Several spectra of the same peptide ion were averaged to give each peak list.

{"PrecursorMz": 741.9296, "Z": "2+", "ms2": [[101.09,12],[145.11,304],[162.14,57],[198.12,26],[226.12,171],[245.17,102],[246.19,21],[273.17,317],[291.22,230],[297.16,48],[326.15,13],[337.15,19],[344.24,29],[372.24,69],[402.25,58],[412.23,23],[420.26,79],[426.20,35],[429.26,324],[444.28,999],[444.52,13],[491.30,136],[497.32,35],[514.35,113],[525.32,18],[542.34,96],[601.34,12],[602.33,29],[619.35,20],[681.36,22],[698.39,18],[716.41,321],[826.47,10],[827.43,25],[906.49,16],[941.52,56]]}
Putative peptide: (+144.10)-QVGLPQPQAEK(+144.10) (0.99)
Calculated mass: 1481.8446 Da
Explained intensity: 68%
Bond coverage: 9 of 10
Organism: Arabidopsis thaliana
Ions assigned: 145.11 -> intact tag, 198.12 -> int. PQ-CO, 226.12 -> int. PQ, 245.17 -> a1, 273.17 -> b1, 291.22 -> y1, 297.16 -> int. PQA, 344.24 -> a2, 372.24 -> b2, 402.25 -> y2-H2O, 412.23 -> b3-NH3, 420.26 -> y2, 426.20 -> int. PQAE, 429.26 -> b3, 491.30 -> y3, 514.35 -> a4, 525.32 -> b4-NH3, 542.34 -> b4, 601.34 -> y4-H2O, 602.33 -> y4-NH3, 619.35 -> y4, 716.41 -> y5, 941.52 -> y7

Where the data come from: Material from Arabidopsis thaliana was analysed. How were the ions fragmented? By HCD.